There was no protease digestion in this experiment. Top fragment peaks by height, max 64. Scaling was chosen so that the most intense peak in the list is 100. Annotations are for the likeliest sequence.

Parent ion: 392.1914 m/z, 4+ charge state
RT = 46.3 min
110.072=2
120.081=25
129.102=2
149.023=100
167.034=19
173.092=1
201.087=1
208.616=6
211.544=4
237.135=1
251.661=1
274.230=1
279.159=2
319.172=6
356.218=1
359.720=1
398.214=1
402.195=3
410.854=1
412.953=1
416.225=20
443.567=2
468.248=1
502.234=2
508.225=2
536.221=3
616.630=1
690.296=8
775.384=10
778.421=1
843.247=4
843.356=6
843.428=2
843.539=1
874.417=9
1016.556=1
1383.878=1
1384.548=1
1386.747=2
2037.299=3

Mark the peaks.
319.172 (y3 +SRG), 416.225 (y4 +P), 208.616 (y4(2+)), 536.221 (b5), 690.296 (b7 +PG), 402.195 (b8(2+) +I), 874.417 (b9 +A), 502.234 (b10(2+) +E), 398.214 (y4-18), 508.225 (a5), 468.248 (internal PGIAE), 110.072 (imm H), 120.081 (imm F)

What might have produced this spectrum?
SSSHHPGIAEFPSRG [0.99]

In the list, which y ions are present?
y3 and y4.